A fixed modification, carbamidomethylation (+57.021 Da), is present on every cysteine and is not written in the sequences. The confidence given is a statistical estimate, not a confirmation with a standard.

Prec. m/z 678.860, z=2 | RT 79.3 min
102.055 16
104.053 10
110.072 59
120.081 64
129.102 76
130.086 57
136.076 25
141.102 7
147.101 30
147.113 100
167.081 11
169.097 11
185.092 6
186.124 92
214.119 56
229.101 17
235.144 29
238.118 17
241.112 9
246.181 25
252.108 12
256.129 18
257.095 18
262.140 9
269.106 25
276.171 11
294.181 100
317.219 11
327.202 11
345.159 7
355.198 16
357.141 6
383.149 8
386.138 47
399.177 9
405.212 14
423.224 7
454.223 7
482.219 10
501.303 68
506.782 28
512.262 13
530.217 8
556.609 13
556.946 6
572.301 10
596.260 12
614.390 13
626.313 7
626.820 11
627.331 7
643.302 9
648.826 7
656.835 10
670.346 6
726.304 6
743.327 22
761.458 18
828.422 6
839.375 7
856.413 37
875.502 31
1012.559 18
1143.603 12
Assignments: 147.113 y1 | 186.124 a2 | 129.102 y1-H2O | 501.303 y5 | 120.081 Imm-F | 110.072 Imm-H | 130.086 y1-NH3 | 214.119 b2 | 856.413 b7 | 875.502 y8 | 506.782 y9++ | 269.106 internal MH | 246.181 y2 | 743.327 b6 | 1012.559 y9 | 256.129 internal PSA | 761.458 y7 | 238.118 internal PSA-H2O | 355.198 internal PSAV | 614.390 y6 | 512.262 internal HNFL | 1143.603 y10 | 252.108 internal HN | 596.260 b5 | 317.219 y3 | 167.081 internal PS-H2O | 482.219 b4 | 104.053 Imm-M | 572.301 y10++ | 241.112 internal MH-CO | 399.177 internal HNF | 383.149 internal MHN | 530.217 internal MHNF | 345.159 b3 | 454.223 a4 | 670.346 p-NH3++ | 185.092 internal PS | 828.422 a7 | 726.304 b6-NH3
Top candidate: NVMHNFLPSAVK
Estimated probability: 0.99
Could also be: n/a
Calculated mass: 1355.7020 Da
Share of listed intensity explained: 70%
Bonds covered: 9 of 11
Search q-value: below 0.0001

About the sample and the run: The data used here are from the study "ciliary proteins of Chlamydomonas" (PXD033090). Sample source (organism): Chlamydomonas reinhardtii. Conditions of this sample: strain: 21gr (CC-1690, mt+); genotype: wild type; material: cilia. The protease used was trypsin. Note that the data were acquired on Q Exactive HF with HCD fragmentation.